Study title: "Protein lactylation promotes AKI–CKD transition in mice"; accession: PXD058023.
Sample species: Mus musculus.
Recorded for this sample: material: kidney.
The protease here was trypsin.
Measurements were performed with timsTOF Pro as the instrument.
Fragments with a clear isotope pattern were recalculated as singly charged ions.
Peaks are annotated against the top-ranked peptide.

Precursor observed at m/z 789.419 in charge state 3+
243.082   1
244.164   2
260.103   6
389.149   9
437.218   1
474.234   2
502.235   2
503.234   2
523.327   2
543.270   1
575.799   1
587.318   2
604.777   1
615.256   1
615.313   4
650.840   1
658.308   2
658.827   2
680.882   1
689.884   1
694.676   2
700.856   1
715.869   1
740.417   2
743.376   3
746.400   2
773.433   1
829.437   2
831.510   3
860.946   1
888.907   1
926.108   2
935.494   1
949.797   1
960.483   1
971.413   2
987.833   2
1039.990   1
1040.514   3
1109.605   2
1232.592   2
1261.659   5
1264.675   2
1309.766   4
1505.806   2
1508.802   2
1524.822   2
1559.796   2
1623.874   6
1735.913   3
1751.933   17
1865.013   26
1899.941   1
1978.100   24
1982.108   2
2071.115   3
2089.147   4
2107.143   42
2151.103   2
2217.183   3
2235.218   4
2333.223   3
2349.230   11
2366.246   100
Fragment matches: y2 (244.164) | y7 (831.510) | y8++ (523.327) | y13 (1623.874) | y14 (1751.933) | y15 (1865.013) | y16 (1978.100) | y17 (2107.143) | y18 (2235.218) | b2 (260.103) | b3 (389.149) | b4 (502.235) | b5 (615.313) | b6 (743.376) | y12-NH3 (1505.806) | y17-H2O (2089.147) | y18-H2O (2217.183) | b2-NH3 (243.082) | a5 (587.318) | parent (2366.246)
Proposed peptide: MQELLQTQDFSK[+86.0368]FQALKPK (0.85)
Modifications: hydroxyisobutyrylation on K12
Chemical formula: C107H172N26O32S
Calculated mass: 2365.2352 Da
Bonds covered: 9 of 18
Residues whose order the peaks leave open: T7-S11, F13-K17, P18-K19